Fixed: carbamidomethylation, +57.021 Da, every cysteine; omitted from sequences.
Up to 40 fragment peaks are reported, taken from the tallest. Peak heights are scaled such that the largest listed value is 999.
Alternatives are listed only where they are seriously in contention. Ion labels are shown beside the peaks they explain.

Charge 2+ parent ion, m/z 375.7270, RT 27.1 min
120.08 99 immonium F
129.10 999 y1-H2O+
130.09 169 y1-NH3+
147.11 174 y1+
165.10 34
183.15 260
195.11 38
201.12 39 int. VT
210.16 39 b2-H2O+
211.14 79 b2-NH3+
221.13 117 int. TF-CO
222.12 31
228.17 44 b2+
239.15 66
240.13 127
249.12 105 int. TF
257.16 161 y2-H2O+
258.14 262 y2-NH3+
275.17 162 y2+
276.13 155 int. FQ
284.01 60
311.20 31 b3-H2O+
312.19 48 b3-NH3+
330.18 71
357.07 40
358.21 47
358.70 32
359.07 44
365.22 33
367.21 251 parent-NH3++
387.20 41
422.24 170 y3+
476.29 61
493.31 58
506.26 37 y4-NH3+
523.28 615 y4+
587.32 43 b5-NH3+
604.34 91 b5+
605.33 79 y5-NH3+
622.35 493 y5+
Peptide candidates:
- KVTFQK	99%
Modified residues: none
Elemental formula: C35H59N9O9
Intensity explained: 81%
Precursor neutral mass: 749.439 Da
Residues the ladder does not order: none

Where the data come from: The sample analysed here came from Homo sapiens. Frag. method: HCD.